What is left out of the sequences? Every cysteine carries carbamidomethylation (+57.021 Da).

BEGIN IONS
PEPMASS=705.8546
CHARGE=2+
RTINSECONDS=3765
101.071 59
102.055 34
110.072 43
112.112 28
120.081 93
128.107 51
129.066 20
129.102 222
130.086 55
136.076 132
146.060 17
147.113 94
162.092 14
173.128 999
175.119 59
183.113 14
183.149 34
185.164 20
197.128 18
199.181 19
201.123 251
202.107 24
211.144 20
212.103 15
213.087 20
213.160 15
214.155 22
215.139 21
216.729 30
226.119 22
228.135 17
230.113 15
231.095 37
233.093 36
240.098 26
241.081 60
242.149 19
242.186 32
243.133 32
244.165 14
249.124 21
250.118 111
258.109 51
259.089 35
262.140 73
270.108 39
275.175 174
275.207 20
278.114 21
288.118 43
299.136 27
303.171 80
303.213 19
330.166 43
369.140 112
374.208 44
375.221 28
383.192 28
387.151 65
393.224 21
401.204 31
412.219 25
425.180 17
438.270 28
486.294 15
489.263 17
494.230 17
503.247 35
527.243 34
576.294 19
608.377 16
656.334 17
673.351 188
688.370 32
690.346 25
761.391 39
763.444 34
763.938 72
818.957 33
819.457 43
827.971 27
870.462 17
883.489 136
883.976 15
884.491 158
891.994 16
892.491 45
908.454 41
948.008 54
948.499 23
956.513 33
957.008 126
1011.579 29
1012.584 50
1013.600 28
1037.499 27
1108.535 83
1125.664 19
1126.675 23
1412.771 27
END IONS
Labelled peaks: 102.055: imm. E | 120.081: imm. F | 129.102: y1-H2O | 130.086: y1-NH3 | 136.076: imm. Y | 147.113: y1 | 162.092: a1 | 275.175: a2 | 303.171: b2 | 303.213: y2 | 374.208: b3 | 503.247: b4 | 690.346: y6 | 761.391: y7 | 908.454: y8 | 1037.499: y9 | 1108.535: y10
Leading candidate: [Delta:H(2)C(2)]-YLAEFATGNDRK
Match probability: 70%
Observed mass: 1409.695 Da

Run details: Sampled organism(s): Mus musculus. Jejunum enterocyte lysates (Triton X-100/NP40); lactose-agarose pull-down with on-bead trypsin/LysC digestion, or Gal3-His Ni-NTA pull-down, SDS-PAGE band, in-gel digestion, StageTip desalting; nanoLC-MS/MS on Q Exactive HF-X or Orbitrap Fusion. Conditions of this sample: strain: C57BL/6; material: jejunum enterocytes. The proteins had been digested by trypsin. MS2 fragmentation method: HCD.